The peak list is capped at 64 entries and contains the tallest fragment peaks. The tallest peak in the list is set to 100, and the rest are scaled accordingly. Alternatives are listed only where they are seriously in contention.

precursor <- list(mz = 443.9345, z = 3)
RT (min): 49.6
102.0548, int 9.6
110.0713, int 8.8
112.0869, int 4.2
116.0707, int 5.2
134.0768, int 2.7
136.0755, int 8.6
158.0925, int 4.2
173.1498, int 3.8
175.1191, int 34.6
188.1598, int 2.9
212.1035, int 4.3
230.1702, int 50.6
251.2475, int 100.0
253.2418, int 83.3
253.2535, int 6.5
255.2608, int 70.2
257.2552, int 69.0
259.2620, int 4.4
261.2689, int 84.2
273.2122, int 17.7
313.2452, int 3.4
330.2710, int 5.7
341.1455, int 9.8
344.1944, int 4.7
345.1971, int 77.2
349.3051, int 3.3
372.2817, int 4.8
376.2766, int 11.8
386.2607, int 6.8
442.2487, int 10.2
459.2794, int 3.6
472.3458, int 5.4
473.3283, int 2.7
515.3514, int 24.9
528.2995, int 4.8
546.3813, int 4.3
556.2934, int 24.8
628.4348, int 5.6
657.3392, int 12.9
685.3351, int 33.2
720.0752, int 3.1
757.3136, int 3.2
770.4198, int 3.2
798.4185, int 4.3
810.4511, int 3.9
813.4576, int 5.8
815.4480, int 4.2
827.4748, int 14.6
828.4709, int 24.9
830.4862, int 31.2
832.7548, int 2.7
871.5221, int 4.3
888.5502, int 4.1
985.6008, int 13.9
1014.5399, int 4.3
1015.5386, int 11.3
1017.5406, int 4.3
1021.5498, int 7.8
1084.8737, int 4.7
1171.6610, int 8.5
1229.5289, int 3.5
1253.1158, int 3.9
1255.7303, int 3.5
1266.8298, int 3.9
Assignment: (tmt)-DPNEIK(tmt)R (confidence 98%)
Mods: a TMT 6/10/11-plex tag on the N-terminus and a TMT 6/10/11-plex tag on K6
Matched intensity: 33%
Cleavages seen: 6 of 6
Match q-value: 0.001
Precursor neutral mass: 1328.782 Da
Assigned peaks: 102.0548: imm. E, 112.0869: imm. R-NH3, 158.0925: y1-NH3, 175.1191: y1, 230.1702: whole tag, 341.1455: internal-PNE, 345.1971: b1, 442.2487: b2, 515.3514: y2-NH3, 528.2995: a3, 556.2934: b3, 628.4348: y3-NH3, 657.3392: a4, 685.3351: b4, 770.4198: a5, 798.4185: b5, 871.5221: y5-NH3, 888.5502: y5, 985.6008: y6

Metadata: Species: Mytilus galloprovincialis. Experimental condition: run type: fraction series; material: gills; mixed conditions: control, solvent control (acetone) and TDCPP 10 µg/L at 7 and 28 days; extract: high pH reversed-phase peptide fraction; fraction: fraction 4. Protein digestion was performed with trypsin. Acquired on LTQ Orbitrap Elite.